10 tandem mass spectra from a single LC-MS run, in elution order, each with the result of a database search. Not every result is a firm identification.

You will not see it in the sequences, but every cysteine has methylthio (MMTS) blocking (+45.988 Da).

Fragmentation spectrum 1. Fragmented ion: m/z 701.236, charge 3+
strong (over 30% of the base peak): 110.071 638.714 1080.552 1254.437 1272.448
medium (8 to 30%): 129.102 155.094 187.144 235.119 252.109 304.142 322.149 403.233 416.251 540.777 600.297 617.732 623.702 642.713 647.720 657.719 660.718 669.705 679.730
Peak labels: -
Rank 1: no confident match

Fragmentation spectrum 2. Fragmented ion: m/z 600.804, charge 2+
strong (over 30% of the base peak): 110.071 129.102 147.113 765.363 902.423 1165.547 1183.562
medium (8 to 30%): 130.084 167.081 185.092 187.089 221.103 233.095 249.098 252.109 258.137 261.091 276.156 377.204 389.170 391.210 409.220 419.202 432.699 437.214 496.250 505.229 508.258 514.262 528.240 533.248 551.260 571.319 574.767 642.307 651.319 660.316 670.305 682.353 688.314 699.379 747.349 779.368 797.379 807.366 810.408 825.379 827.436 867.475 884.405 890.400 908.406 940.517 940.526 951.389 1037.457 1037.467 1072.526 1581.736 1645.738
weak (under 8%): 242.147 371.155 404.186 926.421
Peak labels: 110.071 is immonium H, 129.102 is y(1)-H2O, 130.084 is y(1)-NH3, 147.113 is y(1), 233.095 is a(2), 261.091 is b(2), 571.319 is y(5), 682.353 is y(6)-NH3, 699.379 is y(6), 810.408 is y(7)-NH3, 827.436 is y(7), 940.517 is y(8), 1037.467 is b(9)-NH3
Rank 1: EMLQQHSSLK
Posterior probability: 90%
Elemental formula: C50H85N15O17S
Calculated mass: 1199.5969 Da
Backbone bonds with an ion: 5 of 9
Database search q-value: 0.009
Residues whose order the peaks leave open: E1-M2, H6-L9

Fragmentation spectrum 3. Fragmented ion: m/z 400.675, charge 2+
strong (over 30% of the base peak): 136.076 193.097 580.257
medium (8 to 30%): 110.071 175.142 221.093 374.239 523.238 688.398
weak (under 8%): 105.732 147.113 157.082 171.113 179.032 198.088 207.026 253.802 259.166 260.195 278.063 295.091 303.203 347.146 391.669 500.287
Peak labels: -
Rank 1: no confident match

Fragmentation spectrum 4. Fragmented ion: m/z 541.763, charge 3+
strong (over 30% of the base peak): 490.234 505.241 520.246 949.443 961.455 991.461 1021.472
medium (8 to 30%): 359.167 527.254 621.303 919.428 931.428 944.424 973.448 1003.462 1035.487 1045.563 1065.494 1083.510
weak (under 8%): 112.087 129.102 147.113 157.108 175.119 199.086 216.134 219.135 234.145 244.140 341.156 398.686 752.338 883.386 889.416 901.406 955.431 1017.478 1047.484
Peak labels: -
Rank 1: no peptide assigned

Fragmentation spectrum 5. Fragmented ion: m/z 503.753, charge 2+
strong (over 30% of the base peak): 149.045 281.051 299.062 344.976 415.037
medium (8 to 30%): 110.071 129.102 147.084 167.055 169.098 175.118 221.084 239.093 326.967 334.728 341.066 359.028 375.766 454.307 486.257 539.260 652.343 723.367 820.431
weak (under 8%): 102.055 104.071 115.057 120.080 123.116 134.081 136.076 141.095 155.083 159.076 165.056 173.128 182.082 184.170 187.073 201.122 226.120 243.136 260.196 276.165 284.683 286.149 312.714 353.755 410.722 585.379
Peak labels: 102.055 is immonium E, 136.076 is immonium Y, 159.076 is a(2), 175.118 is y(1), 187.073 is b(2), 410.722 is y(8)++, 539.260 is y(5), 652.343 is y(6), 723.367 is y(7), 820.431 is y(8)
Rank 1: GEPALGYSGR
Posterior probability: 75%

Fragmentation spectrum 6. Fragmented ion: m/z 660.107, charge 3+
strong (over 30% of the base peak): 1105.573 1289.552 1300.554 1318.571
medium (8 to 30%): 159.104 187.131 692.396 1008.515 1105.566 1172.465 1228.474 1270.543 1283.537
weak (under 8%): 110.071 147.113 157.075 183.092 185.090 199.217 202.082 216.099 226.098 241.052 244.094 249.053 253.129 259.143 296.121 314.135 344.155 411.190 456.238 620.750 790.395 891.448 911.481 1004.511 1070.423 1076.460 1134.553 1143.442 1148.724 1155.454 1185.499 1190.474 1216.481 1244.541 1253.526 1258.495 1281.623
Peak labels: -
Rank 1: unidentified

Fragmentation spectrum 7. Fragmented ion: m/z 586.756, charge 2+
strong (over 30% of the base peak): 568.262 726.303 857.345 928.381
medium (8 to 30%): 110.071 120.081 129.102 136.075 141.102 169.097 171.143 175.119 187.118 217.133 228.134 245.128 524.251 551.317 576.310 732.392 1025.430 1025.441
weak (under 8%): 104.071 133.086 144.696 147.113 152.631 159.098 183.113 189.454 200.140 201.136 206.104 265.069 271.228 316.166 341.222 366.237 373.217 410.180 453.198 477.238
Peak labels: -
Rank 1: not identified

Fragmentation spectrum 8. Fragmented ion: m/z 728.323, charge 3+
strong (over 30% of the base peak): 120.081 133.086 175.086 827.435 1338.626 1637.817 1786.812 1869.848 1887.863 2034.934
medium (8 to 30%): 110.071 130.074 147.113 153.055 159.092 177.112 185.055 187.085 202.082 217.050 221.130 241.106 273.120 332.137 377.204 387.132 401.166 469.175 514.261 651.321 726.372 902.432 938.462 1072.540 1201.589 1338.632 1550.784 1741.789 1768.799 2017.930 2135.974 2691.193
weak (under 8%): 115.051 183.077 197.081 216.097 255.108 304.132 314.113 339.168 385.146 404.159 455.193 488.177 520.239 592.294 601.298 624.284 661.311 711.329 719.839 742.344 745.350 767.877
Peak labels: -
Rank 1: no peptide assigned

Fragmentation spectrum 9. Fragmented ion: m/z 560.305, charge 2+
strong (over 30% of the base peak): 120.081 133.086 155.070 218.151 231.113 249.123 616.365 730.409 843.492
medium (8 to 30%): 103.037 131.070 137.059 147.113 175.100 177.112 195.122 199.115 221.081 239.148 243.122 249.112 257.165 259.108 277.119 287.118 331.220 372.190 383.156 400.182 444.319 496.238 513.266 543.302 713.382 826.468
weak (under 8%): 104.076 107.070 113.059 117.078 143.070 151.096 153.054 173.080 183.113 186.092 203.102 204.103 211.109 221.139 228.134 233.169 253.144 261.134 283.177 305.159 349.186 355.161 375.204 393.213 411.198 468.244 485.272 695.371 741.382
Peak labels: 120.081 is immonium F, 147.113 is y(1), 218.151 is y(2), 249.123 is a(2), 259.108 is b(2)-H2O, 277.119 is b(2), 372.190 is b(3)-H2O, 375.204 is FLN internal, 400.182 is LNGD internal, 444.319 is y(4), 616.365 is y(6), 713.382 is y(7)-NH3, 730.409 is y(7), 826.468 is y(8)-NH3, 843.492 is y(8)
Rank 1: EFLNGDLIAK
Posterior probability: 90%
Elemental formula: C51H82N12O16
Calculated mass: 1118.5972 Da
Backbone bonds with an ion: 6 of 9
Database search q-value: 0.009
Residues whose order the peaks leave open: E1-F2, G5-D6

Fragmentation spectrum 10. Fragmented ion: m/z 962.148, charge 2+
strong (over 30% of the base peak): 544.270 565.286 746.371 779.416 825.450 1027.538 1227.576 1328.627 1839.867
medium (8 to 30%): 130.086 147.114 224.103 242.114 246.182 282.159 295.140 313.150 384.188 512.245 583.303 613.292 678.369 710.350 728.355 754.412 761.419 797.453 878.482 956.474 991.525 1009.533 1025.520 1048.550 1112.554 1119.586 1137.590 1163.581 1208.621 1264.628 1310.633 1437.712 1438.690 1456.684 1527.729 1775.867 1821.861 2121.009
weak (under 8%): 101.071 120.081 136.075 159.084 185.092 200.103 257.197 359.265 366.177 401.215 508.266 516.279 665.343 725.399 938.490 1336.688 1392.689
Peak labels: -
Rank 1: no confident match

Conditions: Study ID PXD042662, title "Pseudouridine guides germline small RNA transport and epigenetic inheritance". The sample was sourced from Arabidopsis thaliana. The study asks whether pseudouridine marks inherited germline small RNAs in Arabidopsis and mouse. This proteomics part immunoprecipitates GFP-tagged NHP2, a cofactor of the pseudouridine synthase DKC1, from Arabidopsis plants and compares it with control immunoprecipitations from wild-type Col-0 plants to find interacting proteins such as Argonautes. The sample: extract: anti-GFP immunoprecipitation. Digestion of the proteins employed trypsin. The spectra were recorded on Orbitrap Exploris 480.